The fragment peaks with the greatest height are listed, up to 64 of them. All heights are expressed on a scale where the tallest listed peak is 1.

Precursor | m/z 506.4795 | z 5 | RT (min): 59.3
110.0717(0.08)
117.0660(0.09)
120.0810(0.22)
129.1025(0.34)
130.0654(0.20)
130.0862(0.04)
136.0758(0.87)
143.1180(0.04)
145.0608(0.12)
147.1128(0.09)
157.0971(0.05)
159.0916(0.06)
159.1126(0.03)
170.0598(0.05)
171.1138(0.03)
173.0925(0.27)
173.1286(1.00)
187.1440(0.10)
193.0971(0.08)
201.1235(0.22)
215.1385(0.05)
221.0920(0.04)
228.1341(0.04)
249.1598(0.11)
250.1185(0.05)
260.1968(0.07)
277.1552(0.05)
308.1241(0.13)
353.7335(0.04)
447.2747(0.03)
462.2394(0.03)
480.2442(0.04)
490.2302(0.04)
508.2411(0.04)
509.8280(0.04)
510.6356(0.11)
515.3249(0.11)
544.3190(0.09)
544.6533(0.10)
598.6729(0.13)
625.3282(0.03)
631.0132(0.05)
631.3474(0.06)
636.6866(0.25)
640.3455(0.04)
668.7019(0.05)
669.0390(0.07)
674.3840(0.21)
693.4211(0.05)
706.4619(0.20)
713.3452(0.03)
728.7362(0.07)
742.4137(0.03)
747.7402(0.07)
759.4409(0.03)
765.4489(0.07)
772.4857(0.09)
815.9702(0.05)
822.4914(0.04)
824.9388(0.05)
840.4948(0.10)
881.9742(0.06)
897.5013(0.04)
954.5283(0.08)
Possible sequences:
- SLSGYINYLDRNNPSKPLHVIK	99%
Chemical formula: C114H182N32O33
Mass error: +2.5 ppm
Matched intensity: 69%
Backbone bonds with an ion: 11 of 21
Taxon: Homo sapiens
Order not shown by the fragments: S1-L2, L9-N13, P14-K16, P17-V20
Peak annotations:
y1+ 147.1128
y2+ 260.1968
y6+ 706.4619
y6++ 353.7335
y9++ 509.8280
y14++ 815.9702
y14+++ 544.3190
y15++ 897.5013
y15+++ 598.6729
y16++ 954.5283
y16+++ 636.6866
y17+++ 674.3840
y18+++ 728.7362
y19+++ 747.7402
b2+ 201.1235
b5+ 508.2411
y1-H2O+ 129.1025
y1-NH3+ 130.0862
b5-H2O+ 490.2302
a2+ 173.1286
a5+ 480.2442
int SG-CO 117.0660
int SG 145.0608
int GY-CO 193.0971
int GY 221.0920
int IN 228.1341
int YI-CO 249.1598
int YI 277.1552
int SGY 308.1241
int PLHV 447.2747
imm. H 110.0717
imm. Y 136.0758
y14+++ 13C 544.6533

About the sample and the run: The material is from Homo sapiens. Experimental condition: strain: Jurkat; extract: K-GG peptide immunoprecipitation; method: SILAC triple labelling (light/medium/heavy), basic reversed-phase fractionation; fraction: basic reversed-phase fraction 3. Ions fragmented via HCD.